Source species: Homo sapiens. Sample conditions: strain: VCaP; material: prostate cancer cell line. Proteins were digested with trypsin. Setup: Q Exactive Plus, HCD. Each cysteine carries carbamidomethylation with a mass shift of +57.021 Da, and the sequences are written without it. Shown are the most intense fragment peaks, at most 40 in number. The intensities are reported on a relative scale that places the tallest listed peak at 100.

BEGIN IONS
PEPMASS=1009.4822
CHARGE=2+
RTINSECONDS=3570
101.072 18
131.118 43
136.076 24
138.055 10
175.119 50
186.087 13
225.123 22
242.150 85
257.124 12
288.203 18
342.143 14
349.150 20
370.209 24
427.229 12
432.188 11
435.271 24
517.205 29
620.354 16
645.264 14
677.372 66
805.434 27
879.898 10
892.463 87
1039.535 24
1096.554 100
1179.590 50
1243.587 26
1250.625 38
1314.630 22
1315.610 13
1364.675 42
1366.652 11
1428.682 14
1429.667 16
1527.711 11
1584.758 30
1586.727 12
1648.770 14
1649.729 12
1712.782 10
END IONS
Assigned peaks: 175.119 y1; 288.203 y2; 435.271 y3; 620.354 y5; 677.372 y6; 805.434 y7; 892.463 y8; 1039.535 y9; 1096.554 y10; 1243.587 y11; 1314.630 y12; 1428.682 y13; 1648.770 y15; 242.150 b2; 370.209 b3; 427.229 b4; 1179.590 y11-CH4SO; 1250.625 y12-CH4SO; 1364.675 y13-CH4SO; 1584.758 y15-CH4SO; 879.898 y16-H2O^2+; 225.123 b2-NH3; 186.087 int(QG); 257.124 int(QQ); 349.150 int(QGY); 101.072 Imm-Q; 136.076 Imm-Y
Top candidate: LQQGYNAM(ox)GFSQGGQFLR
Certainty: 99%
Modified residues: oxidation on M8
Elemental formula: C88H132N26O27S
Precursor mass error: +1.1 ppm
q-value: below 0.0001
Organism: Homo sapiens
Neutral mass: 2016.950 Da
Order not shown by the fragments: L1-Q2, G14-Q15